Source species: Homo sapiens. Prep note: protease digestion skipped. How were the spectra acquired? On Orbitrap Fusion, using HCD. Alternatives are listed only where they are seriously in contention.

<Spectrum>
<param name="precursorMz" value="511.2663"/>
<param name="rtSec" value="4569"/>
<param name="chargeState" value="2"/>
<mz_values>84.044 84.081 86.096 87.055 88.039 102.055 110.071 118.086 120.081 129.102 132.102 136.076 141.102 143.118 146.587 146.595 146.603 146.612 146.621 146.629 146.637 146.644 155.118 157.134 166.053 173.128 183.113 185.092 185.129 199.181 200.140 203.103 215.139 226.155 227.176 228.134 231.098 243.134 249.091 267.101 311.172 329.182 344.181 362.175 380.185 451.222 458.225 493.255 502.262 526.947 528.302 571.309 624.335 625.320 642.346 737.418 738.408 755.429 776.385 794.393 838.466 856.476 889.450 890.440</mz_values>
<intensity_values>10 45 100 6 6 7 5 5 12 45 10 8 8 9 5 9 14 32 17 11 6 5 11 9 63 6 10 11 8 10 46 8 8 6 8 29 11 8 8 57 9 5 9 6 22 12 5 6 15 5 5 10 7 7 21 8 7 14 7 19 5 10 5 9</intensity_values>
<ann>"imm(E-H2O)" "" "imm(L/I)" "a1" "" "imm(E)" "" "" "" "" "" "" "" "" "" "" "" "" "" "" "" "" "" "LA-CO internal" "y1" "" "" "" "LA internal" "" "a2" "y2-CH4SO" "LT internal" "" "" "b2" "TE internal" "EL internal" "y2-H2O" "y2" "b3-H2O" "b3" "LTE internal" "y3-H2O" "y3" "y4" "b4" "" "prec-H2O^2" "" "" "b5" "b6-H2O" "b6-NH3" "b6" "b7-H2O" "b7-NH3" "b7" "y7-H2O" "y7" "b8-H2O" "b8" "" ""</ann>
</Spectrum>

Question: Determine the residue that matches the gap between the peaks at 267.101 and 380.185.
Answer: Gap of 113.084 observed, consistent with residue mass 113.084 for leucine or isoleucine (L/I).

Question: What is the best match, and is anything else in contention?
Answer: NLTELALTM(ox)
Confidence: 99%

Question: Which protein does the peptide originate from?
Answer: Nck-associated protein 1-like (NCKAP1L, P55160), residues 682 to 690.

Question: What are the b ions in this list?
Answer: b2, b3, b4, b5, b6, b7 and b8.